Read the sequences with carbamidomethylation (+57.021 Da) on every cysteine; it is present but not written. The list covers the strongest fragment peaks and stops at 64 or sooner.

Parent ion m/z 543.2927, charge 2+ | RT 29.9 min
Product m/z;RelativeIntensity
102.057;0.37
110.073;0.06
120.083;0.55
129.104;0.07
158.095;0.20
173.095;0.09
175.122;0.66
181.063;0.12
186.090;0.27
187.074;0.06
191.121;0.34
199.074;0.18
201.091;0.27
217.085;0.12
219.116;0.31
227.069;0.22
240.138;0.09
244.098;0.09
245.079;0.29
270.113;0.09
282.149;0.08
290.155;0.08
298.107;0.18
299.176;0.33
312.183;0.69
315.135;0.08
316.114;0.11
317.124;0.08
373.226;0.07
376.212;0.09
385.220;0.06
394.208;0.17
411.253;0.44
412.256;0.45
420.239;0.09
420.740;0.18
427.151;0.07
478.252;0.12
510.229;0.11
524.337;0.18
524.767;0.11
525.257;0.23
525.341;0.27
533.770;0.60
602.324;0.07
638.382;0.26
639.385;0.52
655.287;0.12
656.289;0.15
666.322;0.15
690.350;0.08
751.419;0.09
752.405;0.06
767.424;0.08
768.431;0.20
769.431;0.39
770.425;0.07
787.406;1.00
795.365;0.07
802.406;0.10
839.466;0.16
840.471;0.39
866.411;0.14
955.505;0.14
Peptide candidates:
1. NALPTSEPTR (98%)
Neutral mass: 1084.571 Da; Residues whose order the peaks leave open: N1-A2, T5-E7, P8-T9
Fragment assignments: 102.057 is imm. E, 158.095 is a2, 175.122 is y1, 186.090 is b2, 282.149 is b3-NH3, 299.176 is b3, 373.226 is y3, 394.208 is y7²⁺, 690.350 is y6, 787.406 is y7
Probable second peptide in the scan: EDAENLVHR, 2+, precursor 541.77. Ions: 245.079 is b2, 312.183 is y2, 411.253 is y3, 524.337 is y4, 638.382 is y5, 767.424 is y6

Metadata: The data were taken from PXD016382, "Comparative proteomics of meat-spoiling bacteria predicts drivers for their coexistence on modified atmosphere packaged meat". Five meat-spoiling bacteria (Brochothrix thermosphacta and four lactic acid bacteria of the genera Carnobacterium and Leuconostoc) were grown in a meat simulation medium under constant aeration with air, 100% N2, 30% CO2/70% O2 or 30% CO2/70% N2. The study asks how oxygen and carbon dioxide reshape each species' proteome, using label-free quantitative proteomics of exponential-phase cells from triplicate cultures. Experimental condition: material: bacterial cells; medium: meat simulation medium; time: exponential growth phase. The proteins had been digested by trypsin. The fragmentation method was HCD, and the measurements were made on Q Exactive HF-X.